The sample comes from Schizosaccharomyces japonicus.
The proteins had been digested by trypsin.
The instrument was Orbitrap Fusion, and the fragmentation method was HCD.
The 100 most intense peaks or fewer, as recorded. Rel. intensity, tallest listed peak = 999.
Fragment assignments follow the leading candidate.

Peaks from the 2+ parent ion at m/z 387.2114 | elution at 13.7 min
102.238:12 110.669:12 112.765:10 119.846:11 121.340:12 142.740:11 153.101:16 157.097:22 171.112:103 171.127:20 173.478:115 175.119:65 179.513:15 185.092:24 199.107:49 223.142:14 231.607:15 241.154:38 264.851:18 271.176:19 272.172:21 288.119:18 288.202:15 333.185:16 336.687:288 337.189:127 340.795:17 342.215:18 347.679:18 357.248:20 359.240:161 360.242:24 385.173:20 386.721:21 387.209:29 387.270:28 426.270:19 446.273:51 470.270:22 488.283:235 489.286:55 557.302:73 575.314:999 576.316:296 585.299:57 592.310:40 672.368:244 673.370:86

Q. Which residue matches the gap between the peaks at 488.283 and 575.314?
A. For a gap of 87.031, the match is serine (S), with residue mass 87.032.

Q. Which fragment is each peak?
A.
| m/z | ion |
|---|---|
| 175.119 | y1 +R |
| 288.202 | y2 +I |
| 359.240 | y3 +A |
| 488.283 | y4 +E |
| 575.314 | y5 +S |
| 672.368 | y6 +P |
| 336.687 | y6 2+ |
| 199.107 | b2 +TP |
| 271.176 | y2-NH3 |
| 342.215 | y3-NH3 |
| 470.270 | y4-H2O |
| 557.302 | y5-H2O |
| 171.112 | a2 |
| 387.209 | p 2+ |
| 157.097 | internal-PS-CO |
| 185.092 | internal-PS |
| 288.119 | internal-SEA |
| 385.173 | internal-PSEA |
| 337.189 | y6 2+ iso1 |
| 360.242 | y3 iso1 |
| 489.286 | y4 iso1 |
| 576.316 | y5 iso1 |
| 673.370 | y6 iso1 |

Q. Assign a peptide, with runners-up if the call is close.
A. TPSEAIR
Estimated confidence: 0.99

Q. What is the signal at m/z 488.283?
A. The annotation at m/z 488.283 is y4, which stands for the last 4 residues (EAIR), charge 1+.

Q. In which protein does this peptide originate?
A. 40S ribosomal protein S11 (rps11b, B6JUX0), residues 42 to 48.

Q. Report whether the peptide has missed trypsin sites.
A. No, none.